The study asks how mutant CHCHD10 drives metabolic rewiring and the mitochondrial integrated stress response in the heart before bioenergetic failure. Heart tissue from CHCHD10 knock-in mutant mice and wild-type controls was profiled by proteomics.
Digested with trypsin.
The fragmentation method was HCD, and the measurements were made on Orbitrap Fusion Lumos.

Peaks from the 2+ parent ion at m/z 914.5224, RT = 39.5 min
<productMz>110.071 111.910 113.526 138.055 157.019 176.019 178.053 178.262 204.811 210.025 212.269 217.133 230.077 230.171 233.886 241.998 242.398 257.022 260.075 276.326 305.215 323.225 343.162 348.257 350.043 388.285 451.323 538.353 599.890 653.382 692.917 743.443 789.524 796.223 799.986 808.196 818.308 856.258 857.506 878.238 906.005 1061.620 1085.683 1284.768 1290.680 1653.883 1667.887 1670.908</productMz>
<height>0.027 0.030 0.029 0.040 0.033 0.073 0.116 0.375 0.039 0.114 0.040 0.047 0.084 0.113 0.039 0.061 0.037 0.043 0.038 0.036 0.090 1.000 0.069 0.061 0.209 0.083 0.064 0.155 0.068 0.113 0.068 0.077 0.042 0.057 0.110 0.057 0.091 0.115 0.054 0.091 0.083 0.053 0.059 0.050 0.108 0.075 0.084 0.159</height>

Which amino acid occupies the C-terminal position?
K, that is, lysine.

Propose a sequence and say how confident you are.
{"NDITGELK(tmtpro)DSK(tmtpro)": "99%"}

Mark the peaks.
451.323: y1
538.353: y2
653.382: y3
1085.683: y4
599.890: y5^2+
692.917: y7^2+
743.443: y8^2+
799.986: y9^2+
857.506: y10^2+
230.077: b2
343.162: b3
1290.680: b9
906.005: parent-NH3^2+
305.215: whole tag

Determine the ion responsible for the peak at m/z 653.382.
m/z 653.382 corresponds to y3, i.e. the last 3 residues (DSK), charge 1+.

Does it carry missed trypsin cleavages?
n = 1; after K8.